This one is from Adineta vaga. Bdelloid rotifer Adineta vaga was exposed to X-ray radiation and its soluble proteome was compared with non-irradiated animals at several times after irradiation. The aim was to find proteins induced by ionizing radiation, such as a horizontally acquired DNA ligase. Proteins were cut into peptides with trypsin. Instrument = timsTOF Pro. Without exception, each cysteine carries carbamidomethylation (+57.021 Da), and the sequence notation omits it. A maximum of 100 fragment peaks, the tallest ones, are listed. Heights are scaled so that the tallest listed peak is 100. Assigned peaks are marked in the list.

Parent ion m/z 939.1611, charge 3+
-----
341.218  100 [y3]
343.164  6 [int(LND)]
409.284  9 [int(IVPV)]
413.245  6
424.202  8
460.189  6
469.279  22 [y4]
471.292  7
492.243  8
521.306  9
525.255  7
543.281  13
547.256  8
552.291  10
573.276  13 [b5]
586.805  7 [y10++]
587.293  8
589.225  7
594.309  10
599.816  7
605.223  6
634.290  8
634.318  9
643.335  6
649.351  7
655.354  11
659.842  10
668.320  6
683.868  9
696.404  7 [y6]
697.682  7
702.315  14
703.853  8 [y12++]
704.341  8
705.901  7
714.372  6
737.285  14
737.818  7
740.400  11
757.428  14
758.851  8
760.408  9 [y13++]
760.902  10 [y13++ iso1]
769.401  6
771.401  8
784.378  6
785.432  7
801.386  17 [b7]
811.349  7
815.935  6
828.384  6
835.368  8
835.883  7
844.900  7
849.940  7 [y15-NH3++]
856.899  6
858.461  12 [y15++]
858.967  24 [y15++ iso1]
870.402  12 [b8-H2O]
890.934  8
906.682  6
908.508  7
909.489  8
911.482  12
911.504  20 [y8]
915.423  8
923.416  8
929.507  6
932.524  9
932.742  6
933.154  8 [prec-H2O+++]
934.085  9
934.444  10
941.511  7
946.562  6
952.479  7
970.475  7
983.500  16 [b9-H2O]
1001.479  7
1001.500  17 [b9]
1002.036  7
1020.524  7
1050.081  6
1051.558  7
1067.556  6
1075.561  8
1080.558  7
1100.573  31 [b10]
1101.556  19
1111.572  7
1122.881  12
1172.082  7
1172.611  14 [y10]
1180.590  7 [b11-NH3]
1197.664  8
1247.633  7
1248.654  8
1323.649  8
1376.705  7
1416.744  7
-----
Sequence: VDMLNDISIVPVIAYNFSQNIQPPK (0.90)
PTMs: none
Formula: C128H203N31O38S
Matched intensity: 38%
Backbone bonds with an ion: 11 of 24
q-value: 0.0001
Order taken from the database: V1-N5, D6-I7, S8-I9, P11-V12, A14-Y15, N16-F17, S18-Q19, N20-I21, P23-K25